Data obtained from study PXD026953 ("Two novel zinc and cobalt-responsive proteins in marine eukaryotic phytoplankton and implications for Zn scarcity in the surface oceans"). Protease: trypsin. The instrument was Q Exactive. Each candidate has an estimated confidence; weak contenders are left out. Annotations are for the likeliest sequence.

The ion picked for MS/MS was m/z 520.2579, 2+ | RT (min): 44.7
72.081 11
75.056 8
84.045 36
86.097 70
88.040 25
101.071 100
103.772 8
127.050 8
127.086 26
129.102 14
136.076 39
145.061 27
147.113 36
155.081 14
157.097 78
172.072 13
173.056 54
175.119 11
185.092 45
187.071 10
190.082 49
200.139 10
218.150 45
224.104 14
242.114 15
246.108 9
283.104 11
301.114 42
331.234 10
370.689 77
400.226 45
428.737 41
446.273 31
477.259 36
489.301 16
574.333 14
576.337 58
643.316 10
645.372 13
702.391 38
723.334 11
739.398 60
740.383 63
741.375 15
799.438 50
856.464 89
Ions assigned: 147.113 -> y1 +K | 218.150 -> y2 +A | 331.234 -> y3 +I | 489.301 -> y5 +SA | 576.337 -> y6 +S | 739.398 -> y7 +Y | 173.056 -> b2 +DG | 301.114 -> b3 +Q | 129.102 -> y1-H2O | 200.139 -> y2-H2O | 283.104 -> b3-H2O | 88.040 -> a1 | 145.061 -> a2 | 246.108 -> SSA internal | 84.045 -> Q-NH3 immonium | 86.097 -> L/I immonium | 101.071 -> Q immonium | 136.076 -> Y immonium
Top hit: DGQYSSAIAK
How sure: secure
Other candidates: n/a
Chemical formula: C44H70N12O17
Calculated monoisotopic mass: 1038.4982 Da
Cleavages seen: 7 of 9
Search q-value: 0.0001
Source protein: Uncharacterized protein (THAPSDRAFT_25861, B8CGE1)
Likely also present: SPGPGAQSALR (2+), giving 175.119 -> y1 | 185.092 -> b2 | 242.114 -> b3 | 446.273 -> y4 | 574.333 -> y5 | 702.391 -> y7 | 799.438 -> y8 | 856.464 -> y9